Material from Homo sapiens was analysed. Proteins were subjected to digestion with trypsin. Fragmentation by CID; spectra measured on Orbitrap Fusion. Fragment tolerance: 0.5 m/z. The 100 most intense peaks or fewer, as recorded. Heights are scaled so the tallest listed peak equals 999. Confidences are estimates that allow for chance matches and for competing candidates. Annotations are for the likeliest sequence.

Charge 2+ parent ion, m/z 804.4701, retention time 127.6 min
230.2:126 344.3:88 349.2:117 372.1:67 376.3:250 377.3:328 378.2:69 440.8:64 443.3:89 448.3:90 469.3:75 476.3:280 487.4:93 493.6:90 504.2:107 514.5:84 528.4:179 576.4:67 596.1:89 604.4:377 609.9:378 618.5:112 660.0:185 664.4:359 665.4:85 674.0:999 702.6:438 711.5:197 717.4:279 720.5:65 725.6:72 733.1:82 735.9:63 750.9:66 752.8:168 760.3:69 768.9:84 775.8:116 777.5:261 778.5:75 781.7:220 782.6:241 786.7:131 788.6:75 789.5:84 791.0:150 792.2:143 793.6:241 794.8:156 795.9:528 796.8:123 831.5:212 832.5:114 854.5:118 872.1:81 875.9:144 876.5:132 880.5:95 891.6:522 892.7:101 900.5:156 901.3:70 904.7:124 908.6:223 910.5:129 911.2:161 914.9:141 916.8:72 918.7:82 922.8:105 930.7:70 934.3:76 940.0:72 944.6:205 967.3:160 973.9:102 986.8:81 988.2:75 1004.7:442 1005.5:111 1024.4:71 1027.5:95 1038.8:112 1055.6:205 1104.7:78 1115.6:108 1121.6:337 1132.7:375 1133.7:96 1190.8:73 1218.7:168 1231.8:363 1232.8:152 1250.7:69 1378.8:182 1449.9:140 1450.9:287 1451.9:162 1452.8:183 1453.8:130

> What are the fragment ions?
* 376.3 = y1
* 664.4 = y3
* 777.5 = y4
* 891.6 = y5
* 1004.7 = y6
* 1132.7 = y7
* 1231.8 = y8
* 377.3 = b1
* 476.3 = b2
* 604.4 = b3
* 717.4 = b4
* 831.5 = b5
* 944.6 = b6
* 1104.7 = b7
* 487.4 = y2-NH3
* 1115.6 = y7-NH3
* 349.2 = a1
* 448.3 = a2
* 576.4 = a3
* 795.9 = precursor-H2O++
* 378.2 = b1 isotope
* 665.4 = y3 isotope
* 778.5 = y4 isotope
* 832.5 = b5 isotope
* 892.7 = y5 isotope
* 1005.5 = y6 isotope
* 1133.7 = y7 isotope

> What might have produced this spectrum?
[TMT6plex]-FVQLNIC[Carbamidomethyl]QK[TMT6plex] (almost certain, 99%)

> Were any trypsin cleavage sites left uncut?
Count: 0.

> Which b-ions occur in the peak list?
b1, b2, b3, b4, b5, b6 and b7.